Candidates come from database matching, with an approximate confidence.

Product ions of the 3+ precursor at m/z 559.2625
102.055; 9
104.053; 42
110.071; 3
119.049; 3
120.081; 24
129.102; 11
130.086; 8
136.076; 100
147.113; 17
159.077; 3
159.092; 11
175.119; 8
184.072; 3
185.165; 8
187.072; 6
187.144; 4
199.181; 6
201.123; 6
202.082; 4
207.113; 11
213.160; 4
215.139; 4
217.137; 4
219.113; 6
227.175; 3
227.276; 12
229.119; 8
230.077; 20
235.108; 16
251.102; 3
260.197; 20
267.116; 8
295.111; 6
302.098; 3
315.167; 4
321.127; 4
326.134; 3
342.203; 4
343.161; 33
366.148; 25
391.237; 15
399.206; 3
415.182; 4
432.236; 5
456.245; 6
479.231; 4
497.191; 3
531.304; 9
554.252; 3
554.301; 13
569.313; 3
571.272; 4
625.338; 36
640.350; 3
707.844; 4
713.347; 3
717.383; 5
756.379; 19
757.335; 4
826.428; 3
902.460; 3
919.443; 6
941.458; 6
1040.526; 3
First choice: NDLLDADYMAYMLK
Posterior probability: 0.99
Formula: C74H114N16O24S2 | Monoisotopic mass: 1674.7633 Da | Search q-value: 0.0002 | Cleavage: one end was not made by the enzyme | Order not fixed by the main ion series: N1-D2, A6-D7
Annotation:
ion	m/z
y1+	147.113
y2+	260.197
y3+	391.237
y4+	554.301
y5+	625.338
y6+	756.379
y7+	919.443
b2+	230.077
b3+	343.161
b4+	456.245
b5+	571.272
b7+	757.335
y1-H2O+	129.102
y1-NH3+	130.086
b3-NH3+	326.134
a2+	202.082
a3+	315.167
internal DA-CO	159.077
internal DA	187.072
internal LL-CO	199.181
internal DL-CO	201.123
internal AY-CO	207.113
internal LL	227.175
internal DL	229.119
internal AY	235.108
internal YM-CO	267.116
internal YM	295.111
internal DAD	302.098
internal DLL	342.203
internal YMA	366.148
internal LDAD	415.182
internal AYML	479.231
internal MAYM	497.191
immonium M	104.053
immonium Y	136.076

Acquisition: For digestion, trypsin was used. Fragment ions were generated by HCD.